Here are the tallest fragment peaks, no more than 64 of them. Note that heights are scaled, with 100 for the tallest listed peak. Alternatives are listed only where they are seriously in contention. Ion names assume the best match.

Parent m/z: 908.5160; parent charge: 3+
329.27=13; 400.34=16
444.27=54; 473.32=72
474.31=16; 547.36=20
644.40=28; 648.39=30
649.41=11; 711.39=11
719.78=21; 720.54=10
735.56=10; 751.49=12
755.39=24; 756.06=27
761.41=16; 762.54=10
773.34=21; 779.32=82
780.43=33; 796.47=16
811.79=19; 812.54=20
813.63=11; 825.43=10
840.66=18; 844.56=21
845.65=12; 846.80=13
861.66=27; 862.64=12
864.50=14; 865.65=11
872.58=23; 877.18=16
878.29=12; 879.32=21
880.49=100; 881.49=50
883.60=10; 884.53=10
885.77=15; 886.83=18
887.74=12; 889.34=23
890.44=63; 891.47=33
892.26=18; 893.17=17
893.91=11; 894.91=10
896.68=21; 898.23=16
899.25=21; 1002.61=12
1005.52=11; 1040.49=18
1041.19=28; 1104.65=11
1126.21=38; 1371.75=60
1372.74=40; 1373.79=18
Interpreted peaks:
ion	m/z
b1	329.27
y2	473.32
y2 M+1	474.31
y4	644.40
b12^2	719.78
b13^2 or y5-H2O	755.39
y5	773.34
b6	825.43
b15^2	861.66
y15^2	893.91
y7	1002.61
b18^2	1040.49
b20^2	1126.21
Possible peptides:
1. (tmt)-VPNN(deam)GIITNSVVALVTQEGNPK(tmt): 0.50
2. (tmt)-VPNNGIITN(deam)SVVALVTQEGNPK(tmt): 0.25
3. (tmt)-VPN(deam)NGIITNSVVALVTQEGNPK(tmt): 0.10
4. another sequence or form: 0.15
Too few site-determining ions to place the modification firmly.
Neutral mass: 2722.526 Da

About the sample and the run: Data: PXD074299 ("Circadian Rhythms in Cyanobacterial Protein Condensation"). Sample organism: Synechococcus elongatus PCC 7942 = FACHB-805. Sample details: strain: PCC 7942; time: dawn; extract: soluble supernatant fraction. Digested with trypsin. Instrument = Orbitrap Fusion Lumos; fragmentation = CID. Fragment masses are of low resolution, good to about 0.5 m/z.